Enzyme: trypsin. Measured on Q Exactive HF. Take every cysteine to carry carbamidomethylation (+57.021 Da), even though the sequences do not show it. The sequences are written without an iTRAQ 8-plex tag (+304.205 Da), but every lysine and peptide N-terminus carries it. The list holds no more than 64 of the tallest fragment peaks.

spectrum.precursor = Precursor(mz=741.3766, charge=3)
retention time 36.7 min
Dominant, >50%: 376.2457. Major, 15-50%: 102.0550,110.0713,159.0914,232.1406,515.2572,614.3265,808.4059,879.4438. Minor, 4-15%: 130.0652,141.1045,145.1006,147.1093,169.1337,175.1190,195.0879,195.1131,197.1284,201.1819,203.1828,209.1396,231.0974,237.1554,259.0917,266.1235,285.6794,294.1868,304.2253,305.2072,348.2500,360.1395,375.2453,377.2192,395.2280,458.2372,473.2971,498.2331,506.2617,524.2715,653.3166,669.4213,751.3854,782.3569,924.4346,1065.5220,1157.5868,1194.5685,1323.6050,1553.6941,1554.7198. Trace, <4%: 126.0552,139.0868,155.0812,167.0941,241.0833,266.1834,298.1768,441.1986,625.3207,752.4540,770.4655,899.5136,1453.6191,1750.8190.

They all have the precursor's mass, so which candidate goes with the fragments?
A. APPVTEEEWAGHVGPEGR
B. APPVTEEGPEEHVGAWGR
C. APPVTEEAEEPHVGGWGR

A, that is, APPVTEEEWAGHVGPEGR.

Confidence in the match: almost certain, 99%
Peaks accounted for: {"376.2457": "b1", "515.2572": "y5", "159.0914": "Imm-W", "110.0713": "Imm-H", "614.3265": "y6", "808.4059": "y8", "879.4438": "y9", "232.1406": "y2", "102.0550": "Imm-E", "1065.5220": "y10", "195.0879": "int. GH", "653.3166": "int. PPVTEE", "669.4213": "b4", "458.2372": "y4", "231.0974": "int. TE", "1194.5685": "y11", "169.1337": "int. PV-CO", "498.2331": "y5-NH3", "175.1190": "y1", "751.3854": "y7", "348.2500": "a1", "395.2280": "int. PPVT", "473.2971": "b2", "266.1235": "int. AGH", "524.2715": "int. PPVTE", "1323.6050": "y12", "1553.6941": "y14", "1157.5868": "b8", "197.1284": "int. PV", "259.0917": "int. EE", "195.1131": "int. PP", "360.1395": "int. TEE", "167.0941": "int. GH-CO", "298.1768": "int. PVT", "752.4540": "b5-H2O", "770.4655": "b5", "155.0812": "int. GP", "241.0833": "int. EE-H2O", "899.5136": "b6"}